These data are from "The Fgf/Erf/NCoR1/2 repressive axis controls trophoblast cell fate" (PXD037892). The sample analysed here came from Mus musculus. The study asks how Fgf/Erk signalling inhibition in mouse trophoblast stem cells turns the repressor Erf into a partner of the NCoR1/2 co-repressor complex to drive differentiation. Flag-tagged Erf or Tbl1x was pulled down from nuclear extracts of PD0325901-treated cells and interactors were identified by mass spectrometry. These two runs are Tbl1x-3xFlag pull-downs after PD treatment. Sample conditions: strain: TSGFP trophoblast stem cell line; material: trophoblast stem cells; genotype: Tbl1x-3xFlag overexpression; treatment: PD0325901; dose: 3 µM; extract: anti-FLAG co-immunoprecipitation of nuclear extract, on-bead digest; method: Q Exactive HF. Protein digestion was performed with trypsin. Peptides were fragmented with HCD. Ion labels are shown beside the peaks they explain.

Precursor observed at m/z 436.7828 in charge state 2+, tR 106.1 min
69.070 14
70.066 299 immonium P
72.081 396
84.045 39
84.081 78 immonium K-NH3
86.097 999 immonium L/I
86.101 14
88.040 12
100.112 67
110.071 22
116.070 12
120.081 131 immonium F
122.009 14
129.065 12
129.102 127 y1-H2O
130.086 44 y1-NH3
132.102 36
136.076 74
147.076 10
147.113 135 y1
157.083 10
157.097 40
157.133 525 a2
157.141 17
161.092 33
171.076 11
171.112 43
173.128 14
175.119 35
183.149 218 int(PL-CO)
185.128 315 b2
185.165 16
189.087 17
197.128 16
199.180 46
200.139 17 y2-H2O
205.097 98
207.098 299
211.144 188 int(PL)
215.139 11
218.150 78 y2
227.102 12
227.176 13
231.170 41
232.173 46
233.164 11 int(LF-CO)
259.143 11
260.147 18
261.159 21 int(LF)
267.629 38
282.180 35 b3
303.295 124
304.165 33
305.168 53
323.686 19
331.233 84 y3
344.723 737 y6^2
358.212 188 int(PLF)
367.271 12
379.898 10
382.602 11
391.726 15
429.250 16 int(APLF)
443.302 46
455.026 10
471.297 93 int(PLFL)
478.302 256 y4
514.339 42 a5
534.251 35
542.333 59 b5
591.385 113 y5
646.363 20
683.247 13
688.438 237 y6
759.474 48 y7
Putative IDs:
#1 IAPLFLAK - very high, 99%
Modifications: none; Molecular formula: C44H73N9O9; Cleavages seen: 7 of 7; From protein: ATPase family AAA domain-containing protein 5 (Atad5, Q4QY64); Organism: Mus musculus; Order taken from the database: none